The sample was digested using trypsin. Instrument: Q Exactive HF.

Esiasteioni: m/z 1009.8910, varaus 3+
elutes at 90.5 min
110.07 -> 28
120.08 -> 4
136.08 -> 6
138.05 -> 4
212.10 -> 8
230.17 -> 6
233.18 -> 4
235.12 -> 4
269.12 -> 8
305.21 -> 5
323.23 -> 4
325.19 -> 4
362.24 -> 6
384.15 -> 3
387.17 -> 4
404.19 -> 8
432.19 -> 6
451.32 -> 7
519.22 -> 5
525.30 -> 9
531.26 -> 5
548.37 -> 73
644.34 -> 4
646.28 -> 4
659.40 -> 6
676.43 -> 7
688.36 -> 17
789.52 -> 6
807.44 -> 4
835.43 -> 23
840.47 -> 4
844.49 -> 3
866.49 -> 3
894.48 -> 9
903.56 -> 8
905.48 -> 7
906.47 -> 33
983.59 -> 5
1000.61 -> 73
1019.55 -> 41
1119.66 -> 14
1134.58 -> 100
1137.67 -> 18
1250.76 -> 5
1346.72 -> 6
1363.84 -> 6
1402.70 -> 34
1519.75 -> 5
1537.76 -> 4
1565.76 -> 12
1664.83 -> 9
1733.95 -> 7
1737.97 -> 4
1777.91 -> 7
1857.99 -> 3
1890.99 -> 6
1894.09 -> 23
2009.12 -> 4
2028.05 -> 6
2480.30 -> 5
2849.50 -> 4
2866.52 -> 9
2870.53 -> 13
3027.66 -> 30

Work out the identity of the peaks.
y1 (451.32); y2 (548.37); y3 (676.43); y4 (789.52); y5 (903.56); y6 (1000.61); y7 (1137.67); y8 (1250.76); y9 (1363.84); y14 (1894.09); y15 (2009.12); b1 (362.24); b2 (525.30); b3 (688.36); b4 (835.43); b5 (906.47); b6 (1019.55); b7 (1134.58); b10 (1402.70); b11 (1565.76); b12 (1664.83); b13 (1777.91); b14 (1890.99); b15 (2028.05); b19 (2480.30); y3-NH3 (659.40); y6-NH3 (983.59); a4 (807.44); a11 (1537.76); precursor (3027.66); int(PN) (212.10); int(HP) (235.12); int(PNG) (269.12); int(PNL) (325.19); int(DPNG) (384.15); int(PNGY) (432.19); int(PNGYV) (531.26); int(PNGYVL) (644.34); imm. H (110.07); imm. F (120.08); imm. Y (136.08); intact tag (305.21)

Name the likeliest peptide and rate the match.
1. [TMTpro]-GYYFAIDPNGYVLLHPNLQPK[TMTpro] | 99%

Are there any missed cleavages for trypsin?
No.